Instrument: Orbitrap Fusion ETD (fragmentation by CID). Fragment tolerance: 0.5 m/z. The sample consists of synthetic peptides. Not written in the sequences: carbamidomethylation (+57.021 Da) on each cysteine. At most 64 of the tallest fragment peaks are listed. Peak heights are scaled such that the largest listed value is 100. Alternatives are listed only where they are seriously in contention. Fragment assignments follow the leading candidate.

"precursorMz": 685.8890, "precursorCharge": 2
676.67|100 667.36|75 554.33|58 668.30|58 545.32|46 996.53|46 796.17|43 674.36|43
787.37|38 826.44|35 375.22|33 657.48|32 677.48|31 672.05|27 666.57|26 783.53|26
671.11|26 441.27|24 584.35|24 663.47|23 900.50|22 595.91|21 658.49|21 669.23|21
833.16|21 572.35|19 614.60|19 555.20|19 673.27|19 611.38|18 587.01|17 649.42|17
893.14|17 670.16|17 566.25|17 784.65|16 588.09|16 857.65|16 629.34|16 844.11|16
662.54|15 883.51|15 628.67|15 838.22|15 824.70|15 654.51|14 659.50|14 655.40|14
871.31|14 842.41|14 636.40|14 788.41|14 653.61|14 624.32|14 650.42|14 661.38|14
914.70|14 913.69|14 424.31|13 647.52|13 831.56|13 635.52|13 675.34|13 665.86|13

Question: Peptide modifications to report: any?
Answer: Modifications to report: none.

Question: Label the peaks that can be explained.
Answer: 375.22 is y3+ +NNK; 545.32 is y5+ +GL; 674.36 is y6+ +E; 787.37 is y7+ +L; 900.50 is y8+ +L; 584.35 is b6+; 826.44 is b8+ +LE; 883.51 is b9+ +G; 996.53 is b10+ +L; 676.67 is prec-H2O++; 675.34 is y6+ 13C; 788.41 is y7+ 13C

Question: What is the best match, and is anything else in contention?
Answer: {"AALSQLLEGLNNK": "99%"}

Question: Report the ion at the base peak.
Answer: The peak at m/z 676.67 is prec-H2O++: the whole peptide after loss of water.

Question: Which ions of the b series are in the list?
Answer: b6, b8, b9 and b10.